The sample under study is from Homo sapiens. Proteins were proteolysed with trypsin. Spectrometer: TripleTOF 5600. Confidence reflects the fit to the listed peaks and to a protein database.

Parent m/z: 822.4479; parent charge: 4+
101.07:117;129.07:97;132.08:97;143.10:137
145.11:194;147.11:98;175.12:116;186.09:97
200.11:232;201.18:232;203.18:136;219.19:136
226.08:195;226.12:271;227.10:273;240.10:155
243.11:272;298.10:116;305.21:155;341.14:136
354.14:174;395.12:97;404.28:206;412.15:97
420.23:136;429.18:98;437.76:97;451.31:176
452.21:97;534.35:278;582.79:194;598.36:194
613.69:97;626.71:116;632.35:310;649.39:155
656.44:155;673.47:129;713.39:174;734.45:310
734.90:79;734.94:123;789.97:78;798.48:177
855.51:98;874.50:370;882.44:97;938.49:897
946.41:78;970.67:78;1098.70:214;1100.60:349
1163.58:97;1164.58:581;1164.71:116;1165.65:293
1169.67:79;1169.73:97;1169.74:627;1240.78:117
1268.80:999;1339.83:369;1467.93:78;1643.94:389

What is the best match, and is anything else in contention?
[iTRAQ8plex]-VLRPQVTAVAQQNQGEVPEPQDM[Oxidation]K[iTRAQ8plex]
How sure: 0.99
Not ruled out: -

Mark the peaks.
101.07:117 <immonium Q>;129.07:97 <unknown>;132.08:97 <unknown>;143.10:137 <unknown>
145.11:194 <unknown>;147.11:98 <unknown>;175.12:116 <unknown>;186.09:97 <unknown>
200.11:232 <unknown>;201.18:232 <unknown>;203.18:136 <unknown>;219.19:136 <unknown>
226.08:195 <unknown>;226.12:271 <unknown>;227.10:273 <unknown>;240.10:155 <unknown>
243.11:272 <unknown>;298.10:116 <unknown>;305.21:155 <unknown>;341.14:136 <int PQD>
354.14:174 <unknown>;395.12:97 <unknown>;404.28:206 <b1>;412.15:97 <unknown>
420.23:136 <unknown>;429.18:98 <unknown>;437.76:97 <unknown>;451.31:176 <unknown>
452.21:97 <int PEPQ>;534.35:278 <unknown>;582.79:194 <y7^2>;598.36:194 <y2>
613.69:97 <unknown>;626.71:116 <unknown>;632.35:310 <unknown>;649.39:155 <unknown>
656.44:155 <b3-NH3>;673.47:129 <b3>;713.39:174 <y3>;734.45:310 <b11^2>
734.90:79 <unknown>;734.94:123 <unknown>;789.97:78 <b12-NH3^2>;798.48:177 <b12^2>
855.51:98 <b13^2>;874.50:370 <y5-CH4SO>;882.44:97 <unknown>;938.49:897 <y5>
946.41:78 <unknown>;970.67:78 <unknown>;1098.70:214 <b7>;1100.60:349 <unknown>
1163.58:97 <unknown>;1164.58:581 <y7>;1164.71:116 <unknown>;1165.65:293 <unknown>
1169.67:79 <unknown>;1169.73:97 <b8>;1169.74:627 <unknown>;1240.78:117 <unknown>
1268.80:999 <b9>;1339.83:369 <b10>;1467.93:78 <unknown>;1643.94:389 <unknown>